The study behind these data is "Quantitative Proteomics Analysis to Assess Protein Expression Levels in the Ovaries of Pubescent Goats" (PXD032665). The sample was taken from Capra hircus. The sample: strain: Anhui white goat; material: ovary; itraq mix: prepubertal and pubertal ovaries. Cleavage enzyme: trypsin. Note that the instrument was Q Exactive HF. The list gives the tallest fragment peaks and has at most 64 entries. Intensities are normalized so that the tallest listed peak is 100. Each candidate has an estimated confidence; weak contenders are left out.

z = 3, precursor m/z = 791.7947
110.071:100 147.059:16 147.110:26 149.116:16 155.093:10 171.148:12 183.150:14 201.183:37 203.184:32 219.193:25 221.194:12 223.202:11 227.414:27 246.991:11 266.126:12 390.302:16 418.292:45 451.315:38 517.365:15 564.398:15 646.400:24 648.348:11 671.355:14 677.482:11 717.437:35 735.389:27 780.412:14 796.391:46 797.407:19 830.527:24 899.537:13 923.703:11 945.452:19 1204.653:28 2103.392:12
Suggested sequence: [iTRAQ8plex]-LVEALC[Carbamidomethyl]AE[Methyl]HQINLIK[iTRAQ8plex] - fairly high
Monoisotopic mass: 2372.3711 Da
Intensity explained: 49%
Backbone bonds with an ion: 11 of 14
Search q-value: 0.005
Measured neutral mass: 2372.362 Da
Stretches of unproven order: C6-E8, I11-N12
Explained peaks:
- imm H, 110.07
- a(1), 390.30
- b(1), 418.29
- y(1), 451.32
- b(2), 517.37
- y(2), 564.40
- b(3), 646.40
- b(9)^2+, 671.36
- y(3), 677.48
- b(4), 717.44
- b(10)^2+, 735.39
- b(5), 830.53
- b(8), 1204.65